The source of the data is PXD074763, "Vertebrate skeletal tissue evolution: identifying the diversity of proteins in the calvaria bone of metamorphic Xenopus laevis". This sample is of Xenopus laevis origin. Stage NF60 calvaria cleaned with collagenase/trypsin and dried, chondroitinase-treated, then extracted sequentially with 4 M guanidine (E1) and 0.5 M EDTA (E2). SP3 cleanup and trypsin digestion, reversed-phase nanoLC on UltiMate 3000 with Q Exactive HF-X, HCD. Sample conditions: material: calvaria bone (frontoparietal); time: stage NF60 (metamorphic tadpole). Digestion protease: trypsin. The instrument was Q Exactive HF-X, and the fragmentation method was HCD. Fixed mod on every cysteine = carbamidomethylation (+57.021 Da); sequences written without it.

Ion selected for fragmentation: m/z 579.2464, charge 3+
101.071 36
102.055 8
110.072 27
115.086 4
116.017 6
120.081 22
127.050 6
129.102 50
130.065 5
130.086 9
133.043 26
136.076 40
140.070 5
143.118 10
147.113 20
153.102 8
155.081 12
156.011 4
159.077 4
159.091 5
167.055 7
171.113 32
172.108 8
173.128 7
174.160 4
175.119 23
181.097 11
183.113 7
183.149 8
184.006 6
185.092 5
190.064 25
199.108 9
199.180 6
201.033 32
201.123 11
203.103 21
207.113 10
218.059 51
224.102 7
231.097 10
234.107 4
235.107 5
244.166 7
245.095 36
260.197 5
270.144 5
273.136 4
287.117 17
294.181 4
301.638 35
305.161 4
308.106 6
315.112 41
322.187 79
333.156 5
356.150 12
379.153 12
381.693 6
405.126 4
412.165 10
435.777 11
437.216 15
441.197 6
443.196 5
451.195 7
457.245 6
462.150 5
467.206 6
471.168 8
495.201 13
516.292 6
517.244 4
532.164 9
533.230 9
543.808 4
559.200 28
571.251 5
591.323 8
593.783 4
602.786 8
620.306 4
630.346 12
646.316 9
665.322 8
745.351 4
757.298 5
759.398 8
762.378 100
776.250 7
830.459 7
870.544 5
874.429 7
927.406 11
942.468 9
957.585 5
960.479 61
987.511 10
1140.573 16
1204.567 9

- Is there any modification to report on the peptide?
  Yes, it is modified: oxidation on M7.

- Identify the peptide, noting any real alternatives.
  GCPGCPM[Oxidation]PTPLDDFR [confident]

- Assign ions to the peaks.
  120.081 (imm. F), 133.043 (imm. C(cam)), 175.119 (y_1), 190.064 (a_2), 218.059 (b_2), 287.117 (a_3), 305.161 (y_2-NH3), 315.112 (b_3), 322.187 (y_2), 381.693 (y_6(2+)), 405.126 (internal CPM[Oxidation]), 412.165 (internal PGCP), 437.216 (y_3), 441.197 (internal PLDD), 443.196 (internal PM[Oxidation]PT), 462.150 (internal GCPM[Oxidation]), 532.164 (b_5), 559.200 (internal PGCPM[Oxidation]), 593.783 (y_10-H2O(2+)), 602.786 (y_10(2+)), 665.322 (y_5), 745.351 (y_6-NH3), 762.378 (y_6), 776.250 (b_7), 942.468 (y_8-H2O), 960.479 (y_8), 1140.573 (y_10-CH4SO), 1204.567 (y_10)

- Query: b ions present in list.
  b2, b3, b5 and b7.

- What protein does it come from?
  Fetuin-B (fetub.L, A0A1L8GA27), residues 147 to 161.

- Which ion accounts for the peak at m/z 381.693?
  The signal at m/z 381.693 corresponds to y_6(2+), namely the last 6 residues (PLDDFR), charge 2+.